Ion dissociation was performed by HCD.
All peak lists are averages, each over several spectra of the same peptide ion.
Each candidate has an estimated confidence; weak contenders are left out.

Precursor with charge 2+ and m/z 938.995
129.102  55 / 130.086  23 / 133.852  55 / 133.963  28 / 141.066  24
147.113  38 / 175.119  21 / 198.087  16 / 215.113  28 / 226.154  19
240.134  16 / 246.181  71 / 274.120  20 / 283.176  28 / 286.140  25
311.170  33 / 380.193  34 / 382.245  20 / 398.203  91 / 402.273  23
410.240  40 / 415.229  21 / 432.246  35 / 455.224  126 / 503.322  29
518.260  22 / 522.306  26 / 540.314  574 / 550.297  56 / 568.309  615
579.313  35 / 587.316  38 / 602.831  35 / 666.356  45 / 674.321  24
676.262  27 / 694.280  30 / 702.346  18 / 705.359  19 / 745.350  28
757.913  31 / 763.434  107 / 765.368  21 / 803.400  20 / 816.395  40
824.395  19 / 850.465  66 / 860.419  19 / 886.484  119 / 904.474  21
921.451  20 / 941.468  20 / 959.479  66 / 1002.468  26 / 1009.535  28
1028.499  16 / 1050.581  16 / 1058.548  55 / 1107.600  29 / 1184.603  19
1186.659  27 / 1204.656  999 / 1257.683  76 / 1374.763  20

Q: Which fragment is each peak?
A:
y1-H2O: 129.102
y1-NH3: 130.086
b2-H2O: 141.066
y1: 147.113
b3-H2O: 240.134
y2: 246.181
y4: 402.273
y5: 503.322
internal PYTGV: 518.260
y12++: 602.831
y7: 763.434
y8: 850.465
y10: 1050.581
y11: 1107.600
y12: 1204.656
y14: 1374.763

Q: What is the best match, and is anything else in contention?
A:
1. GTVGM(cam)GIPGSISPYTGVVK [0.85]
2. (cam)-GTVGMGIPGSISPYTGVVK [0.15]
These differ only in where the modification sits.

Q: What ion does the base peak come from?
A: The signal at m/z 1204.656 is annotated y12: the last 12 residues (PGSISPYTGVVK), charge 1+.

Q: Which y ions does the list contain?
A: y1, y2, y4, y5, y7, y8, y10, y11, y12 and y14.